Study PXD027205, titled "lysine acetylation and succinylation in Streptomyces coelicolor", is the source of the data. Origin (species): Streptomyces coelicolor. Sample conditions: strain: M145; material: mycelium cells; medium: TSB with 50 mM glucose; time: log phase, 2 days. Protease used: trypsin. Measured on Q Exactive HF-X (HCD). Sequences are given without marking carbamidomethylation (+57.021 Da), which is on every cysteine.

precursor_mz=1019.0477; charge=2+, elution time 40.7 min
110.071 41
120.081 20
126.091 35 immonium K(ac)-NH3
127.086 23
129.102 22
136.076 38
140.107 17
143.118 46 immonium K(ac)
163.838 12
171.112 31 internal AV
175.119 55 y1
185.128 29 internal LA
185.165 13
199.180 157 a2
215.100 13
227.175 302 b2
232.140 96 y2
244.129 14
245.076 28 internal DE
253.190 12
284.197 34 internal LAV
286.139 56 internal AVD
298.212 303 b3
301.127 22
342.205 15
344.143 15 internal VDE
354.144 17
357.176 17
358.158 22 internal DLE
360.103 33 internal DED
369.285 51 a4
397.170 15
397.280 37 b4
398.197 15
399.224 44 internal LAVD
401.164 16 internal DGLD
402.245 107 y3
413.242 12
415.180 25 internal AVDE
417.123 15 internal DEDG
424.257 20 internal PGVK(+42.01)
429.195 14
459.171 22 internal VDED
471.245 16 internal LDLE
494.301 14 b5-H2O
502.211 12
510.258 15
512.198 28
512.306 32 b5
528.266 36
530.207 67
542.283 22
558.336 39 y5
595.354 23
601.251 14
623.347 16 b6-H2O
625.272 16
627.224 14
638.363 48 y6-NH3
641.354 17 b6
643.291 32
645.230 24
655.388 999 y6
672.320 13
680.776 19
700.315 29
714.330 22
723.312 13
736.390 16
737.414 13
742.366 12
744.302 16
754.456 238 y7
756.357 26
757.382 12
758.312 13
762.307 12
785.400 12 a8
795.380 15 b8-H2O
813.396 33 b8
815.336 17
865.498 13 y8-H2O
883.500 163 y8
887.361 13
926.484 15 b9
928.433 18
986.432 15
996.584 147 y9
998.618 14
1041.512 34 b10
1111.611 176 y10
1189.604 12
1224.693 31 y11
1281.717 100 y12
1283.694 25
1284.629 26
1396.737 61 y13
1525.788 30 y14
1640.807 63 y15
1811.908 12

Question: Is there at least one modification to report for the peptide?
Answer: Yes, as follows: acetylation on K17.

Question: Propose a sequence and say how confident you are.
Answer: ILAVDEDGLDLEVPGVK(+42.01)GR
Estimated confidence: very strong, 99%
Alternative assignments: none close

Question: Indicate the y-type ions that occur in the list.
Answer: y1, y2, y3, y5, y6, y7, y8, y9, y10, y11, y12, y13, y14 and y15.

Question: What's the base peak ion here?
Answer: The peak at m/z 655.388 is the ion y6, which here means the last 6 residues (PGVKGR), charge 1+.

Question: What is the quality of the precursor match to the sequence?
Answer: Against the calculated m/z of 1019.0468, the error is +0.9 ppm.

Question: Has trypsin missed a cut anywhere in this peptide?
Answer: There are none.